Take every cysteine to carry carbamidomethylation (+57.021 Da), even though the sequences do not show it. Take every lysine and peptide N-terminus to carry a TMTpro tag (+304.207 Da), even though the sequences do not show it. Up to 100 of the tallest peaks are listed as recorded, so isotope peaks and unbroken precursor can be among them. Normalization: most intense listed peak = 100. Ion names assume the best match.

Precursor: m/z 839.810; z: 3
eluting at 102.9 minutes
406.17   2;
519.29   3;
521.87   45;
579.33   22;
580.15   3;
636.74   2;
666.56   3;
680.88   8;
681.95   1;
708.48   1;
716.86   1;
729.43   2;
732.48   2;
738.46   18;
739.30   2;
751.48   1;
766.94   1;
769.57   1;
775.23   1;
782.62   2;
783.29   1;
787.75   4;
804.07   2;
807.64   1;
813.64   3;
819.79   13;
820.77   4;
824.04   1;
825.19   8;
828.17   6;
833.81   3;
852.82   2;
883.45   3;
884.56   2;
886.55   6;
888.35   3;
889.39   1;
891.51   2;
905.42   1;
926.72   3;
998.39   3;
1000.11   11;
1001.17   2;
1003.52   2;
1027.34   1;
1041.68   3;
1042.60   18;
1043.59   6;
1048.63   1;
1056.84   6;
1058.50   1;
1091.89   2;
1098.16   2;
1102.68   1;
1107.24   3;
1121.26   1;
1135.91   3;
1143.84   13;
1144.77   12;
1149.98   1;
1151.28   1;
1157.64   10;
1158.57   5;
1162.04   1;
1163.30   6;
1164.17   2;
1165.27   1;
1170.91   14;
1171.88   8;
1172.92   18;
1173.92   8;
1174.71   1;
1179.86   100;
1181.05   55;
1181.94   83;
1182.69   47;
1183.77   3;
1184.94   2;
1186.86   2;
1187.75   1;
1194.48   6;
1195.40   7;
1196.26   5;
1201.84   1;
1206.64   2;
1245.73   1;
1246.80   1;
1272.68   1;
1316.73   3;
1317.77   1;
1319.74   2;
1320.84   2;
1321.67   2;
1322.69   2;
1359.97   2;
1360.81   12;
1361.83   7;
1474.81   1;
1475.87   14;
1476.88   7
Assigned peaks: 1042.60 is y6, 521.87 is y6^2+, 1157.64 is y7, 579.33 is y7^2+, 926.72 is y10^2+, 1000.11 is y11^2+, 1056.84 is y12^2+, 406.17 is b1, 519.29 is b2, 666.56 is b3, 813.64 is b4, 1360.81 is b6, 680.88 is b6^2+, 1475.87 is b7, 738.46 is b7^2+, 1043.59 is y6 isotope, 1158.57 is y7 isotope, 1361.83 is b6 isotope, 1476.88 is b7 isotope
Possible identities:
1. TIFFKDDGNYKTR: 99%
Formula: C97[13C]21H184N22[15N]6O31
Explained intensity: 28%
Bonds covered: 6 of 12
Neutral mass: 2516.408 Da
Order not fixed by the main ion series: K5-D6, G8-R13

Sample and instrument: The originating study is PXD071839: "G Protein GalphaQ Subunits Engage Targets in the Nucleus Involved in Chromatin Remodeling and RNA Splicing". Sample source (organism): Homo sapiens. The protease here was trypsin. Acquired on Orbitrap Fusion with CID. Fragment m/z values are accurate only to about 0.5.